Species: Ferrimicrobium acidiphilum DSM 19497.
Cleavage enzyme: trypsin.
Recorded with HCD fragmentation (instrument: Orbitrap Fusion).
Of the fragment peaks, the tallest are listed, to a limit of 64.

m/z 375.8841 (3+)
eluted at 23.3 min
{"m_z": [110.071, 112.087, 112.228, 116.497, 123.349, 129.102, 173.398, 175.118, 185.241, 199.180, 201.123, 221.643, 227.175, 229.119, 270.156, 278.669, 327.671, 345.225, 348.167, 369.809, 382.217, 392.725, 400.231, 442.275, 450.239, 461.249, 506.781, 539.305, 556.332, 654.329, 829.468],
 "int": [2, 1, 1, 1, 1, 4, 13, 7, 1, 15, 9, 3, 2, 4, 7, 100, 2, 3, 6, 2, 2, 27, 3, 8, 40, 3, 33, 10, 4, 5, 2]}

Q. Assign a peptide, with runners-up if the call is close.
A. IIDLDPQRR, very high, 99%

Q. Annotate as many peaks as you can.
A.
- 278.67: y4++
- 450.24: y7++
- 506.78: y8++
- 392.73: y6++
- 199.18: a2
- 539.31: y4-NH3
- 201.12: internal ID-CO
- 175.12: y1
- 270.16: y4-NH3++
- 654.33: y5-NH3
- 229.12: internal ID
- 556.33: y4
- 227.18: b2
- 382.22: internal PQR
- 327.67: y5-NH3++
- 112.09: imm R-NH3

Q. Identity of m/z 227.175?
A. The peak at m/z 227.175 is assigned to b2, which represents the first 2 residues (II), charge 1+.

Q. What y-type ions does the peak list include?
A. y1, y4, y6, y7 and y8.